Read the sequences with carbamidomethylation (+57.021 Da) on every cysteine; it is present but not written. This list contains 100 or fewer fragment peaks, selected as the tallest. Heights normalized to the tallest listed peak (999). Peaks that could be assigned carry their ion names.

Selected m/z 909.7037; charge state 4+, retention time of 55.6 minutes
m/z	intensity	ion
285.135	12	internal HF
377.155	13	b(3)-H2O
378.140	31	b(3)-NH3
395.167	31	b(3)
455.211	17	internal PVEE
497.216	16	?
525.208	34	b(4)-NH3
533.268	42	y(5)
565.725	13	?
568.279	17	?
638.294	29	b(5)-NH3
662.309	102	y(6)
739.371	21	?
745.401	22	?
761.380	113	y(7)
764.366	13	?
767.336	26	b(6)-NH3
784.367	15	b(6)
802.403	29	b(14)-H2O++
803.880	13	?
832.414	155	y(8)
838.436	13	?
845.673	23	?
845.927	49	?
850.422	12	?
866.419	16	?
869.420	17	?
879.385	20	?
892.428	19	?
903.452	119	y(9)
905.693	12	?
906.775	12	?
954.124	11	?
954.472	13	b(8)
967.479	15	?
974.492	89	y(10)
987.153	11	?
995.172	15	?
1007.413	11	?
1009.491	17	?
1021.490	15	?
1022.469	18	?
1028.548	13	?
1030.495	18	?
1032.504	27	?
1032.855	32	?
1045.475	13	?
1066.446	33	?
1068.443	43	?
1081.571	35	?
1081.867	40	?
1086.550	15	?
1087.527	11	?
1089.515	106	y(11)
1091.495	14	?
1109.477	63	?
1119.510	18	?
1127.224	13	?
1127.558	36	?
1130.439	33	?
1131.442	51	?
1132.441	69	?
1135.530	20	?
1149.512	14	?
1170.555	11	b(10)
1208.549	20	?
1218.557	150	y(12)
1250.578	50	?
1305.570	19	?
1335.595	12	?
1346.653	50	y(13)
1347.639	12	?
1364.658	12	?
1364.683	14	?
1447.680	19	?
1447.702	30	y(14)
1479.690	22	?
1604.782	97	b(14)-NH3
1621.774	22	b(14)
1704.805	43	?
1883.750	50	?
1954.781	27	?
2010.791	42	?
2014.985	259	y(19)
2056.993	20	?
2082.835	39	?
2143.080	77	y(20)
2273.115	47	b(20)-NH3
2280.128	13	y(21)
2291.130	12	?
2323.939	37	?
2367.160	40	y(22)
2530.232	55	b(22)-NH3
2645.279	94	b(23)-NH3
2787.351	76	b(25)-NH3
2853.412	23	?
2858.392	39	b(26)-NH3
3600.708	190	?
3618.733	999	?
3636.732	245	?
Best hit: QEHFLEVASEVSHKPVEEITKEDAAAVESAEAR
Posterior probability: 99%
Elemental formula: C156H247N43O57; Precursor error: +2.9 ppm; Cleavages seen: 18 of 32; Protein's organism: Sordaria macrospora; Observed mass: 3634.786 Da; Order not shown by the fragments: Q1-H3, F4-E6, V7-A8, S9-E10, P15-I19, S29-R33

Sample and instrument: The sample is from Sordaria macrospora. Experimental condition: strain: R19027 (wild type); genotype: wild type; genome: PRJNA391581; material: mycelium; time: 7 days; medium: BMM liquid medium; method: trypsin digestion, pH 8. Proteolysis was carried out with trypsin.